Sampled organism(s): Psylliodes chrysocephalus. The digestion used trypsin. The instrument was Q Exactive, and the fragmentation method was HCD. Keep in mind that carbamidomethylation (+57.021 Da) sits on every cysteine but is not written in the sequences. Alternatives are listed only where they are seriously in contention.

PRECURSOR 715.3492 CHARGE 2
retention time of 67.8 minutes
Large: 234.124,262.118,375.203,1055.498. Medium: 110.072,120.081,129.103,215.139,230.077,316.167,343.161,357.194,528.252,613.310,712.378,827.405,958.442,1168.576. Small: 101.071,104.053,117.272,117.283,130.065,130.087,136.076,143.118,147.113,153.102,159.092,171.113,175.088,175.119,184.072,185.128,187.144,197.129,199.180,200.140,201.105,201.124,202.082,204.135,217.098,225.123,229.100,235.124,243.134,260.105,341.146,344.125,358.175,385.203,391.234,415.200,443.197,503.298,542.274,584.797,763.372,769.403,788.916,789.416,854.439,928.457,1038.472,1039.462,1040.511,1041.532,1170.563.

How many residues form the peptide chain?
12 residues long.

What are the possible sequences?
NFIPMDVAGFYR
Posterior probability: 99%

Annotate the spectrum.
104.053 (imm. M) | 120.081 (imm. F) | 136.076 (imm. Y) | 143.118 (VA-CO internal) | 171.113 (VA internal) | 175.119 (y1) | 201.105 (PM-CO internal) | 229.100 (PM internal) | 234.124 (a2) | 262.118 (b2) | 343.161 (DVAG internal) | 344.125 (PMD internal) | 357.194 (b3-H2O) | 358.175 (b3-NH3) | 375.203 (b3) | 443.197 (PMDV internal) | 528.252 (y9^2) | 542.274 (y4) | 584.797 (y10^2) | 613.310 (y5) | 712.378 (y6) | 827.405 (y7) | 958.442 (y8) | 1038.472 (y9-NH3) | 1055.498 (y9) | 1168.576 (y10)

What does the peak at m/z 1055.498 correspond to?
The identity of the m/z 1055.498 peak is y9: the last 9 residues (PMDVAGFYR), charge 1+.